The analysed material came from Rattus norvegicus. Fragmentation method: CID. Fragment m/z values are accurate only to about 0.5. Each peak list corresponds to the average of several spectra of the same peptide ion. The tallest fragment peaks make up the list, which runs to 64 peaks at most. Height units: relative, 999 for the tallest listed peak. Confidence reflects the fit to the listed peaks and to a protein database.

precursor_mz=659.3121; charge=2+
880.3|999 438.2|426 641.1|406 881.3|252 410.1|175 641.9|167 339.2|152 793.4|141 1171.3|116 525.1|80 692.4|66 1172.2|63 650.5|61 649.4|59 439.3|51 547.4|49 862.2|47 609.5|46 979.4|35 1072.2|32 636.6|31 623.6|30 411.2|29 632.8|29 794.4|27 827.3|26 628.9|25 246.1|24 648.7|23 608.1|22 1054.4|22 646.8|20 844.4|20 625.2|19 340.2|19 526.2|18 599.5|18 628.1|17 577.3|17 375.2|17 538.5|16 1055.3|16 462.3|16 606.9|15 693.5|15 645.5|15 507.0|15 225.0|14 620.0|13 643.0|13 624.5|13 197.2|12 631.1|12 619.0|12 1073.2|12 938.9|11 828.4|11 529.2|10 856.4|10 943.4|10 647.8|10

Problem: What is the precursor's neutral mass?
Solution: With 1.00728 as the proton mass, (m/z − 1.00728) × 2 = 1316.610 Da.

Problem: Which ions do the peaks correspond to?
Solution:
246.1  y2
692.4  y6
793.4  y7
880.3  y8
979.4  y9
547.4  y10++
339.2  b3
438.2  b4
525.1  b5
1072.2  b10
1171.3  b11
862.2  y8-H2O
1054.4  b10-H2O
410.1  a4
650.5  precursor-H2O++
439.3  b4 isotope
526.2  b5 isotope
693.5  y6 isotope
794.4  y7 isotope
881.3  y8 isotope
1073.2  b10 isotope
1172.2  b11 isotope

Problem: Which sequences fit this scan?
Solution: Q(pyro)INVSTDDSEVK [0.99]